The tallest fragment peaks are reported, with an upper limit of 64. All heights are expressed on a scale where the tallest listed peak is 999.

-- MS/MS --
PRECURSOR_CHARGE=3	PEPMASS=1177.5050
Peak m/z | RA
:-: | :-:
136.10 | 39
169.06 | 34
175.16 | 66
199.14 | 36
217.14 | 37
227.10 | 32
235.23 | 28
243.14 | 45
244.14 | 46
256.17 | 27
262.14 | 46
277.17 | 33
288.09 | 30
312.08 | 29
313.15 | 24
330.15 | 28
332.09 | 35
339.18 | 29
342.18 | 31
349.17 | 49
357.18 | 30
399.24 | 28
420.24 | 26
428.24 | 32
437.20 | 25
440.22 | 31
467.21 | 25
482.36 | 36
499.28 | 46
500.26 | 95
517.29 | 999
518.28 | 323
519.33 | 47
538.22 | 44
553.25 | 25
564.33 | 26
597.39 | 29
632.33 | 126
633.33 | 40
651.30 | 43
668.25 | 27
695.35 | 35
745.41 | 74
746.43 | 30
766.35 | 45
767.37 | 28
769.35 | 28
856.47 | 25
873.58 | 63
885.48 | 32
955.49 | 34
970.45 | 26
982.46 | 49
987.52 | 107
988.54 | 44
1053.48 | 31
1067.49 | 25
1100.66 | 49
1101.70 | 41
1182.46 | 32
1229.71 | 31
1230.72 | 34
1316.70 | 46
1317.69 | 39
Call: APSS[+79.9663]DLDTDAEGDDFELLDQSELNQLDPASSR - leaning; APS[+79.9663]SDLDTDAEGDDFELLDQSELNQLDPASSR - doubtful
Same sequence; the site is what is uncertain.
From protein: Reticulophagy regulator 3 (Retreg3, Q9CQV4) | Residues: 433-464 | Species: Mus musculus | Neutral mass: 3529.493 Da
Assigned peaks, assuming the first:
| m/z | ion |
|---|---|
| 517.29 | y5 |
| 518.28 | y5 isotope |
| 632.33 | y6 |
| 987.52 | y9 |
| 500.26 | y5-NH3 |
| 745.41 | y7 |
| 175.16 | y1 |
| 1100.66 | y10 |
| 982.46 | b9 |
| 349.17 | y3 |
| 499.28 | y5-H2O |
| 244.14 | y2-H2O |
| 262.14 | y2 |
| 1316.70 | y12 |
| 766.35 | b7 |
| 988.54 | y9 isotope |
| 538.22 | b5 |
| 651.30 | b6 |
| 1101.70 | y10 isotope |
| 1317.69 | y12 isotope |
| 169.06 | b2 |
| 955.49 | b10-H3PO4 |
| 1182.46 | b11 |
| 1053.48 | b10 |
| 1229.71 | y11 |
| 440.22 | b5-H3PO4 |
| 746.43 | y7 isotope |
| 769.35 | b8-H3PO4 |
| 767.37 | b7 isotope |
| 668.25 | b7-H3PO4 |
| 256.17 | b3 |
| 420.24 | y4 |
| 970.45 | y9-NH3 |
| 856.47 | y8-NH3 |
| 553.25 | b6-H3PO4 |

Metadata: The analysed material came from Mus musculus. Data acquired on Orbitrap Fusion Lumos. MS2 resolution: low (0.5 m/z tolerance).